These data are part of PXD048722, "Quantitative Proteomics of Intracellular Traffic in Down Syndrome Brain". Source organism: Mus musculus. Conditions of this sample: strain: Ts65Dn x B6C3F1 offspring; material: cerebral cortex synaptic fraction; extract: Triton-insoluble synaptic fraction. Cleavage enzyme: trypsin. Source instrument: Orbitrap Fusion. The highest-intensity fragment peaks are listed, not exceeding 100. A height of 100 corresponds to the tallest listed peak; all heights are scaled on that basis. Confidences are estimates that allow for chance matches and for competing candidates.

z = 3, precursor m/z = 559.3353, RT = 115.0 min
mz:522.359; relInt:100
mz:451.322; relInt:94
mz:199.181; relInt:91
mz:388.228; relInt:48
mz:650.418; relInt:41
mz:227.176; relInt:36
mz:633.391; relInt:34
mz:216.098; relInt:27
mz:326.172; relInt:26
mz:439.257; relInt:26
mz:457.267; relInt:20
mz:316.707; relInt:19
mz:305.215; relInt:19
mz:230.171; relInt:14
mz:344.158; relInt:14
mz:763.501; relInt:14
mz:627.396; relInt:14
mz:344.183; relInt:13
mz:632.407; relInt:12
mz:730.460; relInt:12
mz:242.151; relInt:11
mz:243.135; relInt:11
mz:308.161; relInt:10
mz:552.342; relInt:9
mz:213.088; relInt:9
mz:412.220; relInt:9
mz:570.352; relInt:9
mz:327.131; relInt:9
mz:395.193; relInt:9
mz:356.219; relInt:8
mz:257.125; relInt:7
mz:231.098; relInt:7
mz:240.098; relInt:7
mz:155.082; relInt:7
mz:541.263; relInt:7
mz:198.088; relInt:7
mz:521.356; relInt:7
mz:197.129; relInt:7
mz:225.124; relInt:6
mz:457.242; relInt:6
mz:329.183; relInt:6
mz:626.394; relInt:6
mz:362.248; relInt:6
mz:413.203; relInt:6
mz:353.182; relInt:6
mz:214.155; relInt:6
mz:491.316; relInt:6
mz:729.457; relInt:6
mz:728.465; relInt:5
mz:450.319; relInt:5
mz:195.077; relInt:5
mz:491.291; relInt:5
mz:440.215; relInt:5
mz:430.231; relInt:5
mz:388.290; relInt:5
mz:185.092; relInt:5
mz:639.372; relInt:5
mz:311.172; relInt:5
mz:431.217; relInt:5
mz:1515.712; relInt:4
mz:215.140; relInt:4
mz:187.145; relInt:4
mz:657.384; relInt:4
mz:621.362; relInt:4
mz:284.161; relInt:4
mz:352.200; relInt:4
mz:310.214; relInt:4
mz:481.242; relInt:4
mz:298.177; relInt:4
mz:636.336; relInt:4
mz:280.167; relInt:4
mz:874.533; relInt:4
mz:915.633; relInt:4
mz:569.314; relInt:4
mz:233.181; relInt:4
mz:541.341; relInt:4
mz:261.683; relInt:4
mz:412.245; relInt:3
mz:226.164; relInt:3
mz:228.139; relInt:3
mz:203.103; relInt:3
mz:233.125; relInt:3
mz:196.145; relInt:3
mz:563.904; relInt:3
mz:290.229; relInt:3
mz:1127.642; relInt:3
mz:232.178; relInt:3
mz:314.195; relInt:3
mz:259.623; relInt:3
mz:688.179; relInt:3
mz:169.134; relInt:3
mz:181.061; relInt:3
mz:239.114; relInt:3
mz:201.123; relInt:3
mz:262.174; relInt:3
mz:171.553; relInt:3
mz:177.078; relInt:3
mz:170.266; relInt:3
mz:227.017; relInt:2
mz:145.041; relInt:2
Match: IIETLSQQLQAK[TMTpro]
ID confidence: 99%
Molecular formula: C68[13C]7H131N17[15N]2O23
Monoisotopic mass: 1674.9841 Da
Precursor mass error: -0.0 ppm
Share of listed intensity explained: 67%
Bond coverage: 9 of 11
Order taken from the database: none
Peak identities:
187.15 int TL-CO
197.13 int TL-H2O
198.09 int SQ-H2O
199.18 a2
201.12 int LS
203.10 int ET-CO
213.09 int ET-H2O
214.16 int QL-CO
215.14 int TL
216.10 int SQ
225.12 int IE-H2O
226.16 y1++
227.18 b2
231.10 int ET
242.15 int QL
243.14 int IE
257.13 int QQ
261.68 y2++
305.22 whole tag
311.17 int LSQ-H2O
326.17 int IET-H2O
329.18 int LSQ
344.16 int SQQ
344.18 int IET
356.22 b3
430.23 int TLSQ
431.22 int ETLS
439.26 b4-H2O
451.32 y1
457.24 int LSQQ
457.27 b4
522.36 y2
552.34 b5-H2O
570.35 b5
632.41 y3-H2O
633.39 y3-NH3
639.37 b6-H2O
650.42 y3
657.38 b6
763.50 y4
874.53 y5-NH3